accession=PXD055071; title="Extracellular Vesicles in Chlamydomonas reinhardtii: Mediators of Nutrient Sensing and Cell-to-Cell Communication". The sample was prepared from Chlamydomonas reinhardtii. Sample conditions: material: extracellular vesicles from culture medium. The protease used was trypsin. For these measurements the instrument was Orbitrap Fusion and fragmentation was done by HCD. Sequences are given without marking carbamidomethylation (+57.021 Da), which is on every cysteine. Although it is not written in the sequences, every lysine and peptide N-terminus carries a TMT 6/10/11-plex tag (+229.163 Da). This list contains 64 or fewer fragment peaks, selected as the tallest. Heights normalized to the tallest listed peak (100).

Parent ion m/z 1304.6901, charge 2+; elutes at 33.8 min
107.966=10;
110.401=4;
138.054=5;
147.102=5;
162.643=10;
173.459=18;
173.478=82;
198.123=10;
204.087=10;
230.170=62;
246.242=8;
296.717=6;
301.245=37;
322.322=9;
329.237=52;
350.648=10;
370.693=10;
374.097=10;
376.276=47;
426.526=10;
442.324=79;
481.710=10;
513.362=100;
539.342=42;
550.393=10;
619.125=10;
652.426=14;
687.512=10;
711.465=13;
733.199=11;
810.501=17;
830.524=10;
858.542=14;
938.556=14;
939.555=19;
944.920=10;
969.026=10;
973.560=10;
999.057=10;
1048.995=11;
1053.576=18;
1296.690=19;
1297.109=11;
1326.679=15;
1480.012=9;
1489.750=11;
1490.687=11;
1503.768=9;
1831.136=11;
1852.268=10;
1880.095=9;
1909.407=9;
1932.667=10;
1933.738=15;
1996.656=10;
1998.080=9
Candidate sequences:
1. VLAPTFNFYGTDDQSAIYK, very strong, 99%
Mods: only the fixed ones
Chemical formula: C116[13C]8H184N24[15N]2O35
Precursor error: +1.1 ppm
Cleavages seen: 13 of 18
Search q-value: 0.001
Order not shown by the fragments: P4-T5, N7-F8, G10-D12, S15-A16
Annotation: 513.362 b3; 442.324 b2; 230.170 whole tag; 329.237 b1; 376.276 y1; 539.342 y2; 301.245 a1; 1053.576 y7; 810.501 y5; 1326.679 y10; 652.426 y3; 858.542 b6; 938.556 y6; 711.465 b5; 1489.750 y11